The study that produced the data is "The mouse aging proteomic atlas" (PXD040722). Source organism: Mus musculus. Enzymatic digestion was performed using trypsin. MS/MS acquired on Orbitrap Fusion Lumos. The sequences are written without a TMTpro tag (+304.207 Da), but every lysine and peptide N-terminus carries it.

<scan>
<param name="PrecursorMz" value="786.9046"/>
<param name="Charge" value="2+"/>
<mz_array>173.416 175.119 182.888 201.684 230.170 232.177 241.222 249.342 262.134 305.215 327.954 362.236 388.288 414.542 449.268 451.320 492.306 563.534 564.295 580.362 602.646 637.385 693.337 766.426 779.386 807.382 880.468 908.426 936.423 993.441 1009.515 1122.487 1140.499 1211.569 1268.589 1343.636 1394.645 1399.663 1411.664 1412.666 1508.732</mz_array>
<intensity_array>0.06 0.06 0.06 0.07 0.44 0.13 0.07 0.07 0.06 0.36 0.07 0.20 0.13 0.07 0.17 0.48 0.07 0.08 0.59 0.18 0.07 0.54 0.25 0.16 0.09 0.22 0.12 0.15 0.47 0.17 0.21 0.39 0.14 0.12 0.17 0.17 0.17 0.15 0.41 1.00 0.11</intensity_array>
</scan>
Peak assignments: intact tag 305.215, b1 362.236, b2 449.268, y1 451.320, b3 564.295, y2 580.362, y3 637.385, b4 693.337, y4 766.426, a5 779.386, b5 807.382, y5 880.468, a6 908.426, b6 936.423, b7 993.441, y6 1009.515, b8 1122.487, y8 1211.569
Rank 1: GSDENEGEK
ID confidence: high, 99%
Modifications: only the fixed ones
Precursor error: +1.4 ppm
Source protein: Barttin (Bsnd, Q8VIM4)
Species: Mus musculus
Observed mass: 1571.795 Da
Order not shown by the fragments: none